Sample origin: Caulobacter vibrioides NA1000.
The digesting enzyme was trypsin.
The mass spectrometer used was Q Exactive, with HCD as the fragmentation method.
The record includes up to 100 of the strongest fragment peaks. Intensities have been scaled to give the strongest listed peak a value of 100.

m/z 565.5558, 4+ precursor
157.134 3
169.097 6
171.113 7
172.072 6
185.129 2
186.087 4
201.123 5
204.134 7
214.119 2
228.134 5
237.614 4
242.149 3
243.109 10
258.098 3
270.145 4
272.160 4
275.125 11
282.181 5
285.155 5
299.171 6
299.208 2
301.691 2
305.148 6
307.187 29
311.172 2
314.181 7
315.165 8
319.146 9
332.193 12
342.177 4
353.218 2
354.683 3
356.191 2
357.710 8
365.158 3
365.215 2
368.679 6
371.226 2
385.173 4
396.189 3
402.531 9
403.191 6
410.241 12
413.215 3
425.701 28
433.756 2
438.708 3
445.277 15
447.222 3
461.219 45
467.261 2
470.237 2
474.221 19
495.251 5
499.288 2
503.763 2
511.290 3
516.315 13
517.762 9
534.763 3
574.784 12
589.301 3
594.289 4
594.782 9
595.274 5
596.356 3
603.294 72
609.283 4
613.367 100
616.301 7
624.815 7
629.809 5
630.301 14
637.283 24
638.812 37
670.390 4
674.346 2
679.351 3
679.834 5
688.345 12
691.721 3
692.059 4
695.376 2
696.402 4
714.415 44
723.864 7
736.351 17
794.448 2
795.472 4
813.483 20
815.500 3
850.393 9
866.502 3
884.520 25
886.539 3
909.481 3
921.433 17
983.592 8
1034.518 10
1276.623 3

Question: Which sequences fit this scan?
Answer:
#1 HHQAYVNALNGAVAVTPALQGK	99%

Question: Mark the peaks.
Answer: 204.134 (y2), 332.193 (y3), 445.277 (y4), 516.315 (y5), 613.367 (y6), 307.187 (y6(2+)), 714.415 (y7), 357.710 (y7(2+)), 813.483 (y8), 884.520 (y9), 983.592 (y10), 275.125 (b2), 474.221 (b4), 237.614 (b4(2+)), 637.283 (b5), 319.146 (b5(2+)), 736.351 (b6), 368.679 (b6(2+)), 850.393 (b7), 425.701 (b7(2+)), 921.433 (b8), 461.219 (b8(2+)), 1034.518 (b9), 517.762 (b9(2+)), 574.784 (b10(2+)), 603.294 (b11(2+)), 402.531 (b11(3+)), 1276.623 (b12), 638.812 (b12(2+)), 688.345 (b13(2+)), 723.864 (b14(2+)), 314.181 (y3-18), 315.165 (y3-17), 499.288 (y5-17), 696.402 (y7-18), 795.472 (y8-18), 866.502 (y9-18), 433.756 (y9-18(2+)), 385.173 (b3-18), 594.289 (b11-18(2+)), 594.782 (b11-17(2+)), 629.809 (b12-18(2+)), 630.301 (b12-17(2+)), 679.834 (b13-17(2+)), 157.134 (int. AL-28), 169.097 (int. PA), 171.113 (int. AV), 172.072 (int. NG), 185.129 (int. AL), 186.087 (int. NA), 201.123 (int. VT), 214.119 (int. VN), 228.134 (int. LN), 242.149 (int. LQ), 243.109 (int. NGA), 270.145 (int. TPA), 272.160 (int. AVT), 282.181 (int. PAL), 285.155 (int. VNA), 299.171 (int. NAL), 342.177 (int. NGAV), 356.191 (int. ALNG), 371.226 (int. VAVT), 410.241 (int. PALQ), 413.215 (int. NALN), 467.261 (int. PALQG)

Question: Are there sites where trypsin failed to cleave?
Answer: Count: 0.